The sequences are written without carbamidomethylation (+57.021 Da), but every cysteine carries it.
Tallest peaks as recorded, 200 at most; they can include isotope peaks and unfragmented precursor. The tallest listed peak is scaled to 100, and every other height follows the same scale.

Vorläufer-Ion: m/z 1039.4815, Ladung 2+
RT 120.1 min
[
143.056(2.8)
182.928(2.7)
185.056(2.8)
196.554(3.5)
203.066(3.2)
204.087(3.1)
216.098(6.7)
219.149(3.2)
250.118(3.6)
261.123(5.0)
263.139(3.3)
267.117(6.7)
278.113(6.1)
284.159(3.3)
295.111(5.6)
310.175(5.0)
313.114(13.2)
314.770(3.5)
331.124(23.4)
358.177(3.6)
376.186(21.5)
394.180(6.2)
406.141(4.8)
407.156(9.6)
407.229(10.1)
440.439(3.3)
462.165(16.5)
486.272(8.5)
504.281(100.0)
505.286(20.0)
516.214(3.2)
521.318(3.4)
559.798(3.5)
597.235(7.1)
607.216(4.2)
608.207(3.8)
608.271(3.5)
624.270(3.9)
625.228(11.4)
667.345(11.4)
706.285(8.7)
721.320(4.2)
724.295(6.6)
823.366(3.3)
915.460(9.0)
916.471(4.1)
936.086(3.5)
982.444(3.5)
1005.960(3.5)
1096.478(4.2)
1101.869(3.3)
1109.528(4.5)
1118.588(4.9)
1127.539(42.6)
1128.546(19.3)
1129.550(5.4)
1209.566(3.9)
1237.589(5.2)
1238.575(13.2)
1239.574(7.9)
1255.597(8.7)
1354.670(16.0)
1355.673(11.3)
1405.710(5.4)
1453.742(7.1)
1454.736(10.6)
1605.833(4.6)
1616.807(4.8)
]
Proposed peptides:
  DSQMYVVQPDTFYPPYK, probability 0.99
Modifications: none
Formula: C97H136N20O29S
Calculated monoisotopic mass: 2076.9503 Da
Precursor mass error: -0.9 ppm
Bond coverage: 12 of 16
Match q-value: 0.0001
Organism: Sparus aurata
Precursor neutral mass: 2076.948 Da
Fragment ions: [(310.175, "y2 +YK"), (407.229, "y3 +P"), (504.281, "y4 +P"), (667.345, "y5 +Y"), (915.460, "y7 +TF"), (1127.539, "y9 +PD"), (1255.597, "y10 +Q"), (1354.670, "y11 +V"), (1453.742, "y12 +V"), (1616.807, "y13 +Y"), (203.066, "b2 +DS"), (331.124, "b3 +Q"), (462.165, "b4 +M"), (625.228, "b5 +Y"), (724.295, "b6 +V"), (823.366, "b7 +V"), (486.272, "y4-H2O"), (1109.528, "y9-H2O"), (1237.589, "y10-H2O"), (1238.575, "y10-NH3"), (185.056, "b2-H2O"), (313.114, "b3-H2O"), (607.216, "b5-H2O"), (608.207, "b5-NH3"), (706.285, "b6-H2O"), (597.235, "a5"), (216.098, "internal SQ"), (261.123, "internal YP"), (263.139, "internal YV"), (267.117, "internal MY-CO"), (295.111, "internal MY"), (358.177, "internal YPP"), (394.180, "internal MYV"), (624.270, "internal PDTFY"), (721.320, "internal PDTFYP"), (505.286, "y4 M+1"), (916.471, "y7 M+1"), (1128.546, "y9 M+1"), (1129.550, "y9 M+2"), (1239.574, "y10-NH3 M+1"), (1355.673, "y11 M+1"), (1454.736, "y12 M+1")]

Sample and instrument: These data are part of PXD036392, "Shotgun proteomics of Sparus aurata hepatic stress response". Sample from Sparus aurata. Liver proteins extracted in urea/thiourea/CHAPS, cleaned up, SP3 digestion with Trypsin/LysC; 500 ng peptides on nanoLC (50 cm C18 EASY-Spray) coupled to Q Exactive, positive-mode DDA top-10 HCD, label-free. Experimental condition: material: liver; trial: overcrowding; time: 54 days. Digestion protease: trypsin. Spectrometer: Q Exactive.